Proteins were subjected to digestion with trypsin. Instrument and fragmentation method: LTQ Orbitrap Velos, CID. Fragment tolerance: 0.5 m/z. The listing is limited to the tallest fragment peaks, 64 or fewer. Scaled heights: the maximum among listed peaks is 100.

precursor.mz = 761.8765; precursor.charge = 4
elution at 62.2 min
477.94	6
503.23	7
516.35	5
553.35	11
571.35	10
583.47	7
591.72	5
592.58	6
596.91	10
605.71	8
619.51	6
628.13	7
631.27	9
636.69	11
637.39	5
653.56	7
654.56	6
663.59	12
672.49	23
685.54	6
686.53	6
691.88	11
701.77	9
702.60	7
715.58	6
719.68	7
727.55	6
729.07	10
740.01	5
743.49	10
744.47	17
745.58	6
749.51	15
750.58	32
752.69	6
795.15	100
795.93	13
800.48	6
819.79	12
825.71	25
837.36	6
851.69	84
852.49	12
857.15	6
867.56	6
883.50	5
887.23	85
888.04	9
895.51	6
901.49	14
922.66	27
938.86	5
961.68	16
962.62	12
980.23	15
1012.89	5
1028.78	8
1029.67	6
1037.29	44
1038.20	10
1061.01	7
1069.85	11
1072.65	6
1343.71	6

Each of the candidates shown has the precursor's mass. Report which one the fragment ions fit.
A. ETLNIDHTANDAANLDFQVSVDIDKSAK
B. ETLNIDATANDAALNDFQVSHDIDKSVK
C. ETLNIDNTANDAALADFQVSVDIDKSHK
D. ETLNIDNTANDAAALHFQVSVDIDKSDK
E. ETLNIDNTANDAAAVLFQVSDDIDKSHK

Result: C, ETLNIDNTANDAALADFQVSVDIDKSHK. Count of matched b and y ions: 7 for A, 9 for B, 23 for C, 20 for D and 20 for E.

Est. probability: 99%
Peak identities: 727.55 is y6; 701.77 is y12++; 795.15 is y14++; 851.69 is y15++; 887.23 is y16++; 922.66 is y17++; 980.23 is y18++; 1037.29 is y19++; 691.88 is y19+++; 1072.65 is y20++; 825.71 is y23+++; 571.35 is b5; 800.48 is b7; 901.49 is b8; 1343.71 is b13; 672.49 is b13++; 729.07 is b14++; 553.35 is b5-H2O; 883.50 is b8-H2O; 1028.78 is y9 or y19-NH3++